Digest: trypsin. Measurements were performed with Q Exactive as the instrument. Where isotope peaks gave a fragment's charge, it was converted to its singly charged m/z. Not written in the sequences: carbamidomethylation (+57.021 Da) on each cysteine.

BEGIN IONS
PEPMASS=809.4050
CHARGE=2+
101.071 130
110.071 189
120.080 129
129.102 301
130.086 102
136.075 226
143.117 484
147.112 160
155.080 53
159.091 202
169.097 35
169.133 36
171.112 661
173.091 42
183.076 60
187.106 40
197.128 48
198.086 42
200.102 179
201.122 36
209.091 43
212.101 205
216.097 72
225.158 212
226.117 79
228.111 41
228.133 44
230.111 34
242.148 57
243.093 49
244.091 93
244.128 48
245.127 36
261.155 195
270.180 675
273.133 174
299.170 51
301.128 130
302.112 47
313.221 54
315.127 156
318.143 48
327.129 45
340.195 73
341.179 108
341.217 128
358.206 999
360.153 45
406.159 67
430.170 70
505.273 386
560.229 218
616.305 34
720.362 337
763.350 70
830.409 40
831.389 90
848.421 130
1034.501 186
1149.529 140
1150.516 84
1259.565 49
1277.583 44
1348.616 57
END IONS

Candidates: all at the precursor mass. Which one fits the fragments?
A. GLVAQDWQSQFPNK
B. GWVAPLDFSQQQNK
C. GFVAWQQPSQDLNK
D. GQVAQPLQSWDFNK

Answer: A
Matched fragment ions of the b and y series: 13 for A, 2 for B, 2 for C and 2 for D.

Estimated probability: 0.99
Identified fragments:
- y1, 147.112
- y2, 261.155
- y3, 358.206
- y4, 505.273
- y6, 720.362
- y7, 848.421
- y8, 1034.501
- y9, 1149.529
- y10, 1277.583
- y11, 1348.616
- b2, 171.112
- b3, 270.180
- b4, 341.217
- y1-H2O, 129.102
- y1-NH3, 130.086
- y2-NH3, 244.128
- y3-H2O, 340.195
- y3-NH3, 341.179
- y5-NH3, 616.305
- y7-H2O, 830.409
- y7-NH3, 831.389
- y10-H2O, 1259.565
- a2, 143.117
- a4, 313.221
- int. QS-H2O, 198.086
- int. AQ, 200.102
- int. PN, 212.101
- int. QS, 216.097
- int. QD, 244.091
- int. FP, 245.127
- int. VAQ, 299.170
- int. DW, 302.112
- int. AQD, 315.127
- int. QDW, 430.170
- Imm-Q, 101.071
- Imm-F, 120.080
- Imm-W, 159.091